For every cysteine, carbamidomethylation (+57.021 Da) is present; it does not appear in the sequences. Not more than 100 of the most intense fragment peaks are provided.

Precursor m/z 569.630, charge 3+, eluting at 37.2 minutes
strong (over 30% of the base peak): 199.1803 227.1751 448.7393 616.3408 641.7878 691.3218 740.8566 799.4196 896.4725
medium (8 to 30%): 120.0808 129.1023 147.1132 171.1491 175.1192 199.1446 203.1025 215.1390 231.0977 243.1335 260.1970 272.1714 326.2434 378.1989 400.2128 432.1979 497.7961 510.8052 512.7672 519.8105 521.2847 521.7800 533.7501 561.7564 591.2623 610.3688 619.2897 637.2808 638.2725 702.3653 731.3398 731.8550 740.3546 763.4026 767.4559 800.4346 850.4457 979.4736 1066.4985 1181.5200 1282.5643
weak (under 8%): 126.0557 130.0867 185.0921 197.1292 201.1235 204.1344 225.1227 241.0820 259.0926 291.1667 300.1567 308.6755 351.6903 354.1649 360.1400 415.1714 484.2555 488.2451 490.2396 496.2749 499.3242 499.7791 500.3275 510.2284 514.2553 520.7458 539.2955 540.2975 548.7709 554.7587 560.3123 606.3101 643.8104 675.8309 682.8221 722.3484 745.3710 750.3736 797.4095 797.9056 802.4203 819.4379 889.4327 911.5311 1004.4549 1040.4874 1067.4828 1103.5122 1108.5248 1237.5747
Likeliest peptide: LIVVTDSCGRVESSGK (high)
Mods: only the fixed ones; Molecular formula: C70H123N21O26S; Explained intensity: 39%; Species: Homo sapiens; Stretches of unproven order: G9-R10, V11-E12
Fragment ions: 129.1023 y1-H2O+ | 130.0867 y1-NH3+ | 147.1132 y1+ | 199.1803 a2+ | 204.1344 y2+ | 227.1751 b2+ | 291.1667 y3+ | 326.2434 b3+ | 378.1989 y4+ | 490.2396 y9++ | 533.7501 y10++ | 591.2623 y11++ | 606.3101 y6+ | 641.7878 y12++ | 691.3218 y13++ | 731.8550 y14-H2O++ | 740.8566 y14++ | 797.4095 y15++ | 797.9056 y15++ 13C | 819.4379 y8+ | 979.4736 y9+ | 1066.4985 y10+ | 1181.5200 y11+ | 1282.5643 y12+

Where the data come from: The sample was obtained from Homo sapiens. Conditions of this sample: strain: U2OS; treatment: untreated; time: 0 h; extract: His10-SUMO-2 conjugate purification (denaturing). The digesting enzyme was trypsin. Fragmentation used: HCD.